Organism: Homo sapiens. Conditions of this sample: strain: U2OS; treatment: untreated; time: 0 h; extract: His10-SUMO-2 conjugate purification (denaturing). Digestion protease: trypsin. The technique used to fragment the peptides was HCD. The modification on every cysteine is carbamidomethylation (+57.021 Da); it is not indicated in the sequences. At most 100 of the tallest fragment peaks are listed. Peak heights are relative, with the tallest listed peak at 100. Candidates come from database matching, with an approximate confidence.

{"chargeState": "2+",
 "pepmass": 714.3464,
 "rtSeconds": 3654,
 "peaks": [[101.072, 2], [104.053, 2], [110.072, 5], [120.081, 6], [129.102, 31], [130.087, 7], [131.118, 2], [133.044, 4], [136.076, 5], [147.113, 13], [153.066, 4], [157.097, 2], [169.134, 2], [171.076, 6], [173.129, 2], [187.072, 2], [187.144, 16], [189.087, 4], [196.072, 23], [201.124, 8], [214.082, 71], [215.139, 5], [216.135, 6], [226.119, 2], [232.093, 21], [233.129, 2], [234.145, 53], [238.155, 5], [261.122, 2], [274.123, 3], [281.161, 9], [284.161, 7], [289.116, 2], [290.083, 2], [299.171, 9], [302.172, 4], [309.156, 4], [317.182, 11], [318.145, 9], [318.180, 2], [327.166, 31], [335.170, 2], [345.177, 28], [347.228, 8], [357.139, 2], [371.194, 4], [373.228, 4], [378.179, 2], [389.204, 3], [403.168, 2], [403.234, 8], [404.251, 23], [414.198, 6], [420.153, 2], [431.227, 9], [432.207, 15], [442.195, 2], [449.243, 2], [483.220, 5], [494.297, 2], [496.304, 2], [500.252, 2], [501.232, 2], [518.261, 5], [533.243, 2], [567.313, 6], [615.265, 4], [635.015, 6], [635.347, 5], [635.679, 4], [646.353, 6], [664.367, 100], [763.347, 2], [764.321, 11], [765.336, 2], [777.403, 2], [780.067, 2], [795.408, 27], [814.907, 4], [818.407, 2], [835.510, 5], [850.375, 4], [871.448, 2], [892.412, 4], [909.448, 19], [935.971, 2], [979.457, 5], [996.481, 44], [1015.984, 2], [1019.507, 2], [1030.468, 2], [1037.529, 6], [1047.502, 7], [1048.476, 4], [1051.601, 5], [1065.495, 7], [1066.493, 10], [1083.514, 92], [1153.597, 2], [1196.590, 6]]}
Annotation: y1+ +K (147.11), y2+ +S (234.15), y3+ +L (347.23), y4+ +G (404.25), y5+ +Y (567.31), y6+ +P (664.37), y7+ +M (795.41), y8+ +N (909.45), y9+ +S (996.48), y10+ +S (1083.51), y11+ +L (1196.59), b2+ +(+43.01)-ST (232.09), b3+ +L (345.18), b4+ +S (432.21), b7+ +SNM (764.32), y1-H2O+ (129.10), y1-NH3+ (130.09), y2-H2O+ (216.14), y6-H2O+ (646.35), y7-H2O+ (777.40), y7-H2O++ (389.20), y9-NH3+ (979.46), y10-H2O+ (1065.50), y10-NH3+ (1066.49), b2-H2O+ (214.08), b3-H2O+ (327.17), b4-H2O+ (414.20), b5-H2O+ (501.23), a3+ (317.18), internal LS-CO (173.13), internal TL-CO (187.14), internal LS (201.12), internal TL (215.14), internal PY-CO (233.13), internal PY (261.12), internal TLS-H2O (284.16), internal SSN (289.12), internal TLS (302.17), internal PYG (318.15), internal SSNM (420.15), internal PYGL (431.23), internal PYGLS (518.26), M immonium (104.05), Y immonium (136.08)
Proposed sequence: (+43.01)-STLSSNMPYGLSK (secure, 99%)
Molecular formula: C60H98N16O22S; Calculated monoisotopic mass: 1426.6762 Da; Mass error: +1.4 ppm; Intensity explained: 77%; Backbone bonds with an ion: 11 of 12; Protein: AT-rich interactive domain-containing protein 4A (ARID4A, P29374); Location: 673-685; Organism: Homo sapiens; Neutral mass: 1426.678 Da; Residues whose order the peaks leave open: S1-T2